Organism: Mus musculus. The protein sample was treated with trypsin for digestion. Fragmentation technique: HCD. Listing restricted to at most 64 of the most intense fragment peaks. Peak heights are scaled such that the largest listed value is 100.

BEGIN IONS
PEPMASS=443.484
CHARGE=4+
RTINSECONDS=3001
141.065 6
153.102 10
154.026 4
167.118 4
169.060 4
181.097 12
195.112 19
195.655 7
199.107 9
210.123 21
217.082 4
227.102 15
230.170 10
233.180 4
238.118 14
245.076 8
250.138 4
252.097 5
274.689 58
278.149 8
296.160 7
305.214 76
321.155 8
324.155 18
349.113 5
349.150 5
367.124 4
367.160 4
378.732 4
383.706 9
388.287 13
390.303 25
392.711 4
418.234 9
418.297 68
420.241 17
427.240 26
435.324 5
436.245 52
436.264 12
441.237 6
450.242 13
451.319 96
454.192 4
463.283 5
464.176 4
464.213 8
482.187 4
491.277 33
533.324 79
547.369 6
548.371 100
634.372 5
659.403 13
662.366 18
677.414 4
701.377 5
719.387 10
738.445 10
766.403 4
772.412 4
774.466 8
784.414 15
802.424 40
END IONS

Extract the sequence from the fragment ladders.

Taking the precursor at m/z 443.484 with its charge of 4+, we get a neutral mass of 1769.907 Da.

y series read C-terminus first; origin at water plus a proton (19.018):
y1 451.319: +432.301 = K(+304.21)
y2 548.371: +97.052 = P
y3 677.414: +129.043 = E
y4 774.466: +97.052 = P
Subtract the last y ion from the whole peptide (MH+): 996.45 = a gap of unknown composition

From the N-terminus, the b series, with one proton (1.007) as its origin:
b1 418.297: +417.290 = L/I with the terminal +304.21
b2 533.324: +115.027 = D
b3 662.366: +129.042 = E
b4 719.387: +57.021 = G

Given the precursor mass, the b ion at 719.387 and the y ion at 774.466 break bonds that are 278.07 apart: perhaps M + M(+15.99) (order unknown)

Combined: (tmtpro)-LDEG(278.07 Da)PEPK(tmtpro). These steps give only the mass of each gap. I and L are not distinguished.

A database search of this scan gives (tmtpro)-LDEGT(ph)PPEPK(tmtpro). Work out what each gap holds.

Gap 278.07 -> T(ph)P (278.067)
The peptide's calculated mass is 1769.910 Da.

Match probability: 99%
Fragment ions:
548.371  y2
451.319  y1
533.324  b2
305.214  tag ion
418.297  b1
274.689  y2 2+
802.424  b5-H3PO4
390.303  a1
195.112  int. PP
324.155  int. PPE
662.366  b3
227.102  int. PE
659.403  y3-H2O
436.264  y5 2+
719.387  b4
199.107  int. PE-CO
774.466  y4
245.076  int. DE
634.372  a3
701.377  b4-H2O
378.732  y4-H2O 2+
217.082  int. DE-CO
167.118  int. PP-CO
677.414  y3